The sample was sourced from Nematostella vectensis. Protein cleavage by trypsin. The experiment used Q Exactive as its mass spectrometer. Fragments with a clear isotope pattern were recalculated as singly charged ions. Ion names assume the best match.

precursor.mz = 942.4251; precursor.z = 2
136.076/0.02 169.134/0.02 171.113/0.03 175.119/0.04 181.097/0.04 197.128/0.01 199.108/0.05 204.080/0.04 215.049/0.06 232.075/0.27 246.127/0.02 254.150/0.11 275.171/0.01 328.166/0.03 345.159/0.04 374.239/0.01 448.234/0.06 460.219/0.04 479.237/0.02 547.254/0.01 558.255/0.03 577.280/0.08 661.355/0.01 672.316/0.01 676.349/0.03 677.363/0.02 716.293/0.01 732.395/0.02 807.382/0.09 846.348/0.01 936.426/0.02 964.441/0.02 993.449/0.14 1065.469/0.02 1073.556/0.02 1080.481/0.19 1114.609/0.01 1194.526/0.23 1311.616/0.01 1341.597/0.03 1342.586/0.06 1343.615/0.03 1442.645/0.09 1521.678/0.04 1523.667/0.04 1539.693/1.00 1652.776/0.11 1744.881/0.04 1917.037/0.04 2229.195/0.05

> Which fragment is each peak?
y1 +R 175.119 | y3 +C[+57.0215]I 448.234 | y4 +E 577.280 | y5 +V 676.349 | y6 +M 807.382 | y7 +E 936.426 | y8 +G 993.449 | y9 +S 1080.481 | y10 +N 1194.526 | y11 +F 1341.597 | y12 +T 1442.645 | y13 +P 1539.693 | y14 +L 1652.776 | b2 +AC[+57.0215] 232.075 | b3 +L 345.159 | y13-H2O 1521.678 | b6-H2O 672.316 | a2 204.080 | int(PT-CO) 171.113 | int(PT-H2O) 181.097 | int(PT) 199.108 | int(PTFN) 460.219 | int(PTFNS) 547.254

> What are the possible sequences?
AC[+57.0215]LPTFNSGEMVEC[+57.0215]IR - 99%

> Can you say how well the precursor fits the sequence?
Theoretical m/z = 942.4261, thus error = -1.0 ppm.

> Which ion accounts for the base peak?
Ion y13 is the peak at m/z 1539.693: the last 13 residues (PTFNSGEMVECIR), charge 1+.

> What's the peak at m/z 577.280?
That's y4 at m/z 577.280, in other words the last 4 residues (ECIR), charge 1+.

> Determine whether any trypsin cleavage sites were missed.
No missed cleavages.